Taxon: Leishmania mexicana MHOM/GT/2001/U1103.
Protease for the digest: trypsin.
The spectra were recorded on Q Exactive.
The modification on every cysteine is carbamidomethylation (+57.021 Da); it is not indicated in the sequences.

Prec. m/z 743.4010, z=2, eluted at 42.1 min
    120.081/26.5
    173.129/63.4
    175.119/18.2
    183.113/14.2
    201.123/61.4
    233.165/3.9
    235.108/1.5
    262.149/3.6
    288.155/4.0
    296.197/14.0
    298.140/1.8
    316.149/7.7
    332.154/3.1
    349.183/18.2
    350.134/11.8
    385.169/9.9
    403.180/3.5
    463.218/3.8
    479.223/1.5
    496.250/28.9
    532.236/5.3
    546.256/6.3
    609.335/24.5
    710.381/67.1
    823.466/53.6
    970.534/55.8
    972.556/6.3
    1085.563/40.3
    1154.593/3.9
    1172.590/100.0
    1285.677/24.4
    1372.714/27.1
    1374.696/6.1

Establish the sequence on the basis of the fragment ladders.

The precursor has m/z 743.4010 and charge 2+, which gives a neutral mass of 1484.787 Da.

The y ladder begins at 19.018 (water plus a proton) and is read from the C-terminus:
y1 175.119: +156.101 = R
y2 262.149: +87.030 = S
y3 349.183: +87.034 = S
y4 496.250: +147.067 = F
y5 609.335: +113.085 = L/I
y6 710.381: +101.046 = T
y7 823.466: +113.085 = L/I
y8 970.534: +147.068 = F
y9 1085.563: +115.029 = D
y10 1172.590: +87.027 = S
y11 1285.677: +113.087 = L/I
y12 1372.714: +87.037 = S
Between the last y ion and the whole peptide (MH+): 113.08 = L/I

The matching peptide is ISISDFLTLFSSR; 1484.787 Da is its calculated mass. Caveat: nothing in these steps tells L from I.

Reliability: 99%
Ion assignments:
120.081 → immonium F
173.129 → a2
175.119 → y1
183.113 → b2-H2O
201.123 → b2
235.108 → int FS
262.149 → y2
288.155 → int SIS
296.197 → b3-H2O
298.140 → int ISD-H2O
316.149 → int ISD
332.154 → y3-NH3
349.183 → y3
350.134 → int SDF
403.180 → int SISD
463.218 → int ISDF
479.223 → y4-NH3
496.250 → y4
609.335 → y5
710.381 → y6
823.466 → y7
970.534 → y8
1085.563 → y9
1154.593 → y10-H2O
1172.590 → y10
1285.677 → y11
1372.714 → y12